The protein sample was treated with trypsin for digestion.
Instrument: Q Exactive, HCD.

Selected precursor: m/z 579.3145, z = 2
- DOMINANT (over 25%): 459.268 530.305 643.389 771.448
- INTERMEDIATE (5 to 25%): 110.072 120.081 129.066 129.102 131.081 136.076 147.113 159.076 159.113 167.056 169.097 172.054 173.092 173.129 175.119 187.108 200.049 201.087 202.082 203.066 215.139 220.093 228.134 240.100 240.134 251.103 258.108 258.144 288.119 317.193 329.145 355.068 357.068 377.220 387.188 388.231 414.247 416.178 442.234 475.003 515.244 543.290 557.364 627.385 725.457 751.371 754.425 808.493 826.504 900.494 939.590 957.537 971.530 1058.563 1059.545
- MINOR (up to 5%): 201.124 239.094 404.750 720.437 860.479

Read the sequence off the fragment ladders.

Neutral precursor mass: 1156.614 Da, from m/z 579.3145 at charge 2+.

Starting from water plus a proton (19.018), the y series reads from the C-terminus:
y1 175.119: +156.101 = R
y3 317.193: +142.074 = tentatively A + A
y4 388.231: +71.038 = A
y5 459.268: +71.037 = A
y6 530.305: +71.037 = A
y7 643.389: +113.084 = L/I
y8 771.448: +128.059 = Q
y9 900.494: +129.046 = E
y10 971.530: +71.036 = A
y11 1058.563: +87.033 = S
Whole peptide (MH+) minus the last y ion: 99.06 = V

b ladder (N-terminus first), start = proton (1.007):
b2 187.108: +186.101 = possibly S + V (order not shown)
b3 258.144: +71.036 = A
b4 387.188: +129.044 = E
b5 515.244: +128.056 = Q

These steps get as far as VSAEQLAAA[142.074]R, leaving the gaps open. Each L may be isoleucine.

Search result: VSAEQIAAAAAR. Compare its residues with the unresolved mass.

AA accounts for the 142.074 gap (calc. 142.074).
Calculated mass 1156.620 Da; observed 1156.614 Da.

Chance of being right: 0.90
Assignments:
- int SA-CO, 131.081
- int SA, 159.076
- a2, 159.113
- b2-H2O, 169.097
- int AE-CO, 173.092
- y1, 175.119
- b2, 187.108
- int AE, 201.087
- int EQ-H2O, 240.100
- b3-H2O, 240.134
- int EQ, 258.108
- b3, 258.144
- int SAE, 288.119
- y3, 317.193
- int AEQ, 329.145
- b4, 387.188
- y4, 388.231
- int SAEQ, 416.178
- y5, 459.268
- b5, 515.244
- y6, 530.305
- y7, 643.389
- y8-NH3, 754.425
- y8, 771.448
- y9, 900.494
- y10, 971.530
- y11, 1058.563